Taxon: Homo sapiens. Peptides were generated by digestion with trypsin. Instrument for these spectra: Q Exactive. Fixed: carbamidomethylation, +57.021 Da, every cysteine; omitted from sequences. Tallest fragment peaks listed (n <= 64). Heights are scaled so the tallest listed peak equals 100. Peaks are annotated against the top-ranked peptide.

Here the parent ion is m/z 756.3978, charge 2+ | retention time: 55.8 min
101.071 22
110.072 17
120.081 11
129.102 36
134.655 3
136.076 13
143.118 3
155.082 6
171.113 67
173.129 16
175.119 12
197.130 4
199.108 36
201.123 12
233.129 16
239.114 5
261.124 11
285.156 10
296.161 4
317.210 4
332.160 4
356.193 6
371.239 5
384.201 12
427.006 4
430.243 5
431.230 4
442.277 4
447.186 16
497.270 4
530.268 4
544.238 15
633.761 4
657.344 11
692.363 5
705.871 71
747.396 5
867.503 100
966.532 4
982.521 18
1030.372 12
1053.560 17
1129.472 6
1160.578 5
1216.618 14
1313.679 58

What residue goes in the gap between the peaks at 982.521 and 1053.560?
The step is 71.039; alanine (A) has residue mass 71.037 and matches it.

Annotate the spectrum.
y1 (175.119), y3 (371.239), y4 (442.277), y8 (867.503), y9 (982.521), y10 (1053.560), y11 (1216.618), y12 (1313.679), y12++ (657.344), y13++ (705.871), b2 (199.108), b3 (296.161), a2 (171.113), precursor-H2O++ (747.396), int. SL-CO (173.129), int. PV (197.130), int. SL (201.123), int. PY-CO (233.129), int. PY (261.124), int. PYA (332.160), int. PYAD (447.186), int. PSLQA (497.270), int. PPYAD (544.238), imm(Q) (101.071), imm(Y) (136.076)

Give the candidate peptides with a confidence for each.
1. TPPYADPSLQAPVR: 99%

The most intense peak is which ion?
m/z 867.503 = y8; the last 8 residues (PSLQAPVR), charge 1+.

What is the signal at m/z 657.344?
For m/z 657.344, the assignment is y12++: the last 12 residues (PYADPSLQAPVR), charge 2+.

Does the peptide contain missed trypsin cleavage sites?
None were missed.

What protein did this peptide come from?
Transcription factor p65 (RELA, Q04206), residues 254 to 267.